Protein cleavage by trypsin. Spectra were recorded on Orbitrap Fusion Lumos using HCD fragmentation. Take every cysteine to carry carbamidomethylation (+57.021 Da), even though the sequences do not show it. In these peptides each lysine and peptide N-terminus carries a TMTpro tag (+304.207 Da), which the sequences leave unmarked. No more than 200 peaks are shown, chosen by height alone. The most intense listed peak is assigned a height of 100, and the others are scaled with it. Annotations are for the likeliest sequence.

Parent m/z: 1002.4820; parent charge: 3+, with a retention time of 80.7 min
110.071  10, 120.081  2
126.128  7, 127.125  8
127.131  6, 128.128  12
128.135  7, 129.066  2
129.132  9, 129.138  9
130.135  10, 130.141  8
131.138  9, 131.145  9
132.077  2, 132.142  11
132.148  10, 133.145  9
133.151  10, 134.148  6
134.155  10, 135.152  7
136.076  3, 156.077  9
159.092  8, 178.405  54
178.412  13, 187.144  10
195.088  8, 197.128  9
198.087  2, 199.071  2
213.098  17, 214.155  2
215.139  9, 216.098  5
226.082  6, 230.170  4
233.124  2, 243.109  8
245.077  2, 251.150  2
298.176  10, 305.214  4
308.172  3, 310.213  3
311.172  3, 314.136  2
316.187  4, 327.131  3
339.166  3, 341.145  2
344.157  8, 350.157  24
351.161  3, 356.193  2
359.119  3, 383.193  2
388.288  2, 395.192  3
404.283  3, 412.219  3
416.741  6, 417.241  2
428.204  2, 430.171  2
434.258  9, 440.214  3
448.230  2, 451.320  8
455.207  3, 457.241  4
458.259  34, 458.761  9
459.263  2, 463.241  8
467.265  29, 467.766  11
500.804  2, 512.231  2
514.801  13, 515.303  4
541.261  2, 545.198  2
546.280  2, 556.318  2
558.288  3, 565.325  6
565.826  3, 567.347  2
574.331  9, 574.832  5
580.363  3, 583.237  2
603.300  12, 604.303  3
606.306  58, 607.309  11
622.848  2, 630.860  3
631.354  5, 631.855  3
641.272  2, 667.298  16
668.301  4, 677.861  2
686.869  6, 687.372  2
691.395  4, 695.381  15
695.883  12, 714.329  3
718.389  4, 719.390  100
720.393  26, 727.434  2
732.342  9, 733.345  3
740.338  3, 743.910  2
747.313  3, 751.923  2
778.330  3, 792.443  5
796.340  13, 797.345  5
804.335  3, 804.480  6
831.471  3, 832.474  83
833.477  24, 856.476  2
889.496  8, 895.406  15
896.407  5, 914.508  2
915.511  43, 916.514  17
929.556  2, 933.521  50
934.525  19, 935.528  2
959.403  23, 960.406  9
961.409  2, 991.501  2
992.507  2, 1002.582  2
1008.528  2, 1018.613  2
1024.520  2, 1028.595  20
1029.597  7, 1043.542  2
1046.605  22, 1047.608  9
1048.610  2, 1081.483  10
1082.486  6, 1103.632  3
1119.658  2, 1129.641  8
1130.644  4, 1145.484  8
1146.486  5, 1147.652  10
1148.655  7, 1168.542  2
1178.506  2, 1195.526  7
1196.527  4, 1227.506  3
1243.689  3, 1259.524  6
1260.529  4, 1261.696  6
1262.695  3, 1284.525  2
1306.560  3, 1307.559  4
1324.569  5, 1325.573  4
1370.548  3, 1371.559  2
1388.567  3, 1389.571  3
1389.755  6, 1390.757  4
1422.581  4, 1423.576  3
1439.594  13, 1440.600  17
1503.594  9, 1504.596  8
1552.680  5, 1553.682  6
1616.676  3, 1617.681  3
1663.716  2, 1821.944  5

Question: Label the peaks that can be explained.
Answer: y1 156.077 | y2 213.098 | y3 350.157 | y4 463.241 | y6 667.298 | y7 796.340 | y8 959.403 | y9 1145.484 | y10 1259.524 | y11 1388.567 | y12 1503.594 | y13 1616.676 | b1 434.258 | b3 606.306 | b4 719.390 | b5 832.474 | b6 933.521 | b7 1046.605 | b8 1147.652 | b9 1261.696 | b10 1389.755 | y2-H2O 195.088 | y5-CH4SO 546.280 | y6-CH4SO 603.300 | y7-CH4SO 732.342 | y7-H2O 778.330 | y8-CH4SO 895.406 | y9-CH4SO 1081.483 | y10-CH4SO 1195.526 | y11-CH4SO 1324.569 | y11-H2O 1370.548 | y12-CH4SO 1439.594 | y13-CH4SO 1552.680 | b6-H2O 915.511 | b7-H2O 1028.595 | b8-H2O 1129.641 | b9-H2O 1243.689 | a4 691.395 | a5 804.480 | a7 1018.613 | a8 1119.658 | int. IT-CO 187.144 | int. IT-H2O 197.128 | int. TN-H2O 198.087 | int. IT 215.139 | int. TN 216.098 | int. NQ 243.109 | int. DE 245.077 | int. LH 251.150 | int. TLT-H2O 298.176 | int. LHG 308.172 | int. TLT 316.187 | int. TNQ 344.157 | int. NQI 356.193 | int. DEN 359.119 | int. ENW 430.171 | int. GM(ox)LH 455.207 | int. LTNQ 457.241 | int. DENW 545.198 | immonium H 110.071 | immonium Y 136.076 | immonium W 159.092 | tag ion 305.214 | reporter ion 126.128 | reporter ion 127.125 | reporter ion 127.131 | reporter ion 128.128 | reporter ion 128.135 | reporter ion 129.132 | reporter ion 129.138 | reporter ion 130.135 | reporter ion 130.141 | reporter ion 131.138 | reporter ion 131.145 | reporter ion 132.142 | reporter ion 132.148 | reporter ion 133.145 | reporter ion 133.151 | reporter ion 134.148 | reporter ion 134.155 | reporter ion 135.152 | y3 13C 351.161 | y6-CH4SO 13C 604.303 | b3 13C 607.309 | y6 13C 668.301 | b4 13C 720.393 | y7-CH4SO 13C 733.345 | y7 13C 797.345 | b5 13C 833.477 | y8-CH4SO 13C 896.407 | b6-H2O 13C 916.514 | b6 13C 934.525 | b6 13C2 935.528 | y8 13C 960.406 | y8 13C2 961.409 | b7-H2O 13C 1029.597 | b7 13C 1047.608 | b7 13C2 1048.610 | y9-CH4SO 13C 1082.486 | b8-H2O 13C 1130.644 | y9 13C 1146.486 | b8 13C 1148.655 | y10-CH4SO 13C 1196.527 | y10 13C 1260.529 | b9 13C 1262.695 | y11-CH4SO 13C 1325.573 | y11-H2O 13C 1371.559 | y11 13C 1389.571 | b10 13C 1390.757 | y12-CH4SO 13C 1440.600 | y12 13C 1504.596 | y13-CH4SO 13C 1553.682 | y13 13C 1617.681

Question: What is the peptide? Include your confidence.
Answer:
1. EGDIITLTNQIDENWYEGM(ox)LHGH	99%